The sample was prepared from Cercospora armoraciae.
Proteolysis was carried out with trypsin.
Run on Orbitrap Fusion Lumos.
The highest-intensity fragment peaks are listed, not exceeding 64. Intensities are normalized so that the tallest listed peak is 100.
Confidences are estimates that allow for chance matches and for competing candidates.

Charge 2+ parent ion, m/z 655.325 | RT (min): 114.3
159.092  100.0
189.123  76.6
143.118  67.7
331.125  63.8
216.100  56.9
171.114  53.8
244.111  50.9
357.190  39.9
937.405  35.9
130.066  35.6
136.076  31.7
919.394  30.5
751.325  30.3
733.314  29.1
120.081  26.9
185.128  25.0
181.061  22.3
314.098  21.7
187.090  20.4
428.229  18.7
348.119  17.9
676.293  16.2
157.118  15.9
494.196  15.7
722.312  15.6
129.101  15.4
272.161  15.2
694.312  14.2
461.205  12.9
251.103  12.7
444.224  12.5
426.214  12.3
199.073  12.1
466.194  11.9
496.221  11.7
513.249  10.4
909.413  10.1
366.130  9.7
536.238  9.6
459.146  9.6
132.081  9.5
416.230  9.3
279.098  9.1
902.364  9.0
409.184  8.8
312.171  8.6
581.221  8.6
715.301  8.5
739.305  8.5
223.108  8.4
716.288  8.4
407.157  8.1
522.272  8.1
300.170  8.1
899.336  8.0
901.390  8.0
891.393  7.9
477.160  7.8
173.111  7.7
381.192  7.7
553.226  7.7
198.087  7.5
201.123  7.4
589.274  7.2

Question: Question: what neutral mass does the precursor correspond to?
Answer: 1308.635 Da, where the mass equals 2 times (m/z − 1.00728).

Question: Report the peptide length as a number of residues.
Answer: The peptide is 12 residues long.

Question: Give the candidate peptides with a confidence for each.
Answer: SQDYSLGWIAVA
P(correct): 0.99
Other candidates: -

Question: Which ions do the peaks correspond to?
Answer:
immonium W	159.092
y2	189.123
b3	331.125
b2	216.100
y2-H2O	171.114
internal LGW	357.190
b8	937.405
immonium Y	136.076
b8-H2O	919.394
b7	751.325
b7-H2O	733.314
internal IA	185.128
b3-NH3	314.098
internal GWIA	428.229
internal DYS-H2O	348.119
b6-H2O	676.293
b6	694.312
internal YS	251.103
internal SLGW	444.224
b2-NH3	199.073
a8	909.413
internal DYS	366.130
internal DY	279.098
b5	581.221
internal YS-CO	223.108
internal QDY	407.157
internal WI	300.170
b4-NH3	477.160
a5	553.226
b2-H2O	198.087
internal SL	201.123